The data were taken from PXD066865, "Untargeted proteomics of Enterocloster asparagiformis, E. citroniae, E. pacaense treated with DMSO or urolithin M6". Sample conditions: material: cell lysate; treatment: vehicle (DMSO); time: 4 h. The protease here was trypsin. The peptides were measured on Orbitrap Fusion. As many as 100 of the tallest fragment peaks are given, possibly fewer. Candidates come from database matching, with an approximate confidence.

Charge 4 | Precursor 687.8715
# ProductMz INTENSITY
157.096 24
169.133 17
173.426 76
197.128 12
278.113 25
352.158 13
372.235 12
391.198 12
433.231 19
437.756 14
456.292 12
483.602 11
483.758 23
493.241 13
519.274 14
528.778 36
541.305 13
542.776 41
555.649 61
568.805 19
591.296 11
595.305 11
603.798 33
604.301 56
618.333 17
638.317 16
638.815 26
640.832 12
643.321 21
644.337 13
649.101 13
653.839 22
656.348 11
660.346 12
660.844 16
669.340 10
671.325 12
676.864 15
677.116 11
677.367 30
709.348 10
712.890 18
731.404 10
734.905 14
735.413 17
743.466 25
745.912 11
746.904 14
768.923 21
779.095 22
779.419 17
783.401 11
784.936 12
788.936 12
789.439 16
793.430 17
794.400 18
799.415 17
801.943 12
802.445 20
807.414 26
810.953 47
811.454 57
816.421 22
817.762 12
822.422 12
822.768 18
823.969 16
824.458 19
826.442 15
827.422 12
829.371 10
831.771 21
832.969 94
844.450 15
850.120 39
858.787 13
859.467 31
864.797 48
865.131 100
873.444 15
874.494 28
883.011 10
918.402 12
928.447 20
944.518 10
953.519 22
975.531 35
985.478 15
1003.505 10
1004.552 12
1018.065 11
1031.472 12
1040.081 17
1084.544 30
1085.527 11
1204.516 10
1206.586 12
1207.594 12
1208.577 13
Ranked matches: none found
Precursor neutral mass: 2747.457 Da